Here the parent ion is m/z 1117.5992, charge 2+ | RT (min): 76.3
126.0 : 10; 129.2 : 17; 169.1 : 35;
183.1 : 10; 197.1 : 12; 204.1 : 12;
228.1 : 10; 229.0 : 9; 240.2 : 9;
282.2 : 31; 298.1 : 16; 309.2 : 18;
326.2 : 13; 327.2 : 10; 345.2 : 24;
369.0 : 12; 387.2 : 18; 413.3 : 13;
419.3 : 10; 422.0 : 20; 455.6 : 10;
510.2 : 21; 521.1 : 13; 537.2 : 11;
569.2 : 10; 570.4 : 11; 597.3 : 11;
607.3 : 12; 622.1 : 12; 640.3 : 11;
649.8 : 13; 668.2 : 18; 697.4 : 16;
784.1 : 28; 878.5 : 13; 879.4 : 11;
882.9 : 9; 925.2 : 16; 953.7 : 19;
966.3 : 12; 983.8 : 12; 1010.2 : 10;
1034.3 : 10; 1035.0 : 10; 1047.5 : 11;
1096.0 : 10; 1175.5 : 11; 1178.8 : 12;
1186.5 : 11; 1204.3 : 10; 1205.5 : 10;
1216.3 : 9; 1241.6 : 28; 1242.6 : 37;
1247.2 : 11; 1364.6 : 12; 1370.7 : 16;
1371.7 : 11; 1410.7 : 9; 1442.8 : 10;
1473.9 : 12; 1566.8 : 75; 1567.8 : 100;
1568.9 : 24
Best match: VESAPALPVEPIENVSASVPTK
Chance of being right: 90%
Modified residues: none
Molecular formula: C99H164N24O34
Intensity explained: 27%
Bond coverage: 5 of 21
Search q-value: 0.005
Precursor neutral mass: 2233.184 Da
Labelled peaks:
m/z 129.2: y1-H2O
m/z 298.1: b3-H2O
m/z 345.2: y3
m/z 369.0: b4-H2O
m/z 387.2: b4
m/z 537.2: b6-H2O
m/z 640.3: a7
m/z 668.2: b7
m/z 784.1: y15 2+
m/z 1241.6: y12
m/z 1370.7: y13
m/z 1371.7: y13 M+1
m/z 1566.8: y15

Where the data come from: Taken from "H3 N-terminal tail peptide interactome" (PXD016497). Sample origin: Xenopus laevis. Sample conditions: material: egg extract; extract: biotinylated H3.3 N-terminal tail peptide pull-down, streptavidin beads. Cleaved with trypsin. How were the spectra acquired? On Orbitrap Fusion, using HCD. Fragment tolerance: 0.5 m/z.